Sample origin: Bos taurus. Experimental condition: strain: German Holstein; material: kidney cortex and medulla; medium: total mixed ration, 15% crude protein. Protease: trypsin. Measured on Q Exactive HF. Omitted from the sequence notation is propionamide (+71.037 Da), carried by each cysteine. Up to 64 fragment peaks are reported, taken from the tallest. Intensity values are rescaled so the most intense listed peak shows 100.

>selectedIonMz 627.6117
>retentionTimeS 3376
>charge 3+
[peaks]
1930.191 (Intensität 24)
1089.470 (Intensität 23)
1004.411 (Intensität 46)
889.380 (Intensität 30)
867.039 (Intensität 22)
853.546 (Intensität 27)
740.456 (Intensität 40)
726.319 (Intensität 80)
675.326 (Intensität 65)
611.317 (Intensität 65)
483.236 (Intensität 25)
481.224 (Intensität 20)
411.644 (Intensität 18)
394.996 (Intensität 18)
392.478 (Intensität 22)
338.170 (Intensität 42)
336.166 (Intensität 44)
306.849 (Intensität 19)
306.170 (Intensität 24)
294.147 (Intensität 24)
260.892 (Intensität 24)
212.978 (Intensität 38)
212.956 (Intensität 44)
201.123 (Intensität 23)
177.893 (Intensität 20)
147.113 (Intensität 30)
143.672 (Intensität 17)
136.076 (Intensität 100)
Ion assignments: y(1) +K at 147.113, y(2) +M(+15.99) at 294.147, y(5) +PFH at 675.326, y(5)++ at 338.170, b(3) +(+27.99)-GIH at 336.166, b(4) +F at 483.236, b(6) +QD at 726.319, b(7) +Y at 889.380, b(8) +D at 1004.411, y(5)-CH4SO++ at 306.170, immonium Y at 136.076
Proposed peptide: (+27.99)-GIHFQDYDTTPFHM(+15.99)K (85%) or something unlisted (15%)
PTMs: formylation on the N-terminus and oxidation on M14
Calculated mass: 1879.8199 Da
Intensity explained: 52%
Bonds covered: 8 of 14
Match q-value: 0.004
Order not shown by the fragments: G1-H3, Q5-D6, P11-H13